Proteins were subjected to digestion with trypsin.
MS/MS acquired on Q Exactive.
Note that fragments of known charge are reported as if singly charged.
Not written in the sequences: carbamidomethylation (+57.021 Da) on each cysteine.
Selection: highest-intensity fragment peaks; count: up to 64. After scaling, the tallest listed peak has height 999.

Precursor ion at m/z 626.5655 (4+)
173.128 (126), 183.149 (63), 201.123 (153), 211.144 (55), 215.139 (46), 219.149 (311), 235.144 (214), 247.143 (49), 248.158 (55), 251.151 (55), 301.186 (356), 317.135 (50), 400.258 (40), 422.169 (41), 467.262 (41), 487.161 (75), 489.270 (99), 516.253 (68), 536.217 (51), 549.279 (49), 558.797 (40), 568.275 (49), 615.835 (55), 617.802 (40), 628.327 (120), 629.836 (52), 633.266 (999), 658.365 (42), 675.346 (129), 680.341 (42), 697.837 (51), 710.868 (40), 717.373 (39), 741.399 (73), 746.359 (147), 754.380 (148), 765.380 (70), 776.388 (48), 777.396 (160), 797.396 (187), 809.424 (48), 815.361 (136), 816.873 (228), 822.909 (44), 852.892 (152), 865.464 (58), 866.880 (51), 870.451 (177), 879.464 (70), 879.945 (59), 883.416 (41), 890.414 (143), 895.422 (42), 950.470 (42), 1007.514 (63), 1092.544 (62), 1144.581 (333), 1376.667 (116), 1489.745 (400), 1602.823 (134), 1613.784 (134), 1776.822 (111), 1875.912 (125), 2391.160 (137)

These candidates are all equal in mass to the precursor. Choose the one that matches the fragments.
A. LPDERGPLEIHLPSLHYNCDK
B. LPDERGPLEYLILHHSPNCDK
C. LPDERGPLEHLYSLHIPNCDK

Choice C, LPDERGPLEHLYSLHIPNCDK. b and y ions matched: 6 for A, 8 for B and 15 for C.

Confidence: confident, 99%
Annotation:
* 173.13 = internal-SL-CO
* 183.15 = a2
* 201.12 = internal-SL
* 211.14 = b2
* 251.15 = internal-HL
* 317.14 = y5++
* 422.17 = y3
* 487.16 = internal-PNCD
* 536.22 = y4
* 633.27 = y5
* 680.34 = y11++
* 710.87 = b12++
* 746.36 = y6
* 754.38 = b13++
* 765.38 = b7
* 797.40 = y20+++
* 870.45 = b15-H2O++
* 879.46 = b15++
* 883.42 = y7
* 1007.51 = b9
* 1144.58 = b10
* 1489.75 = b13-H2O
* 1602.82 = b14-H2O
* 1875.91 = y16-NH3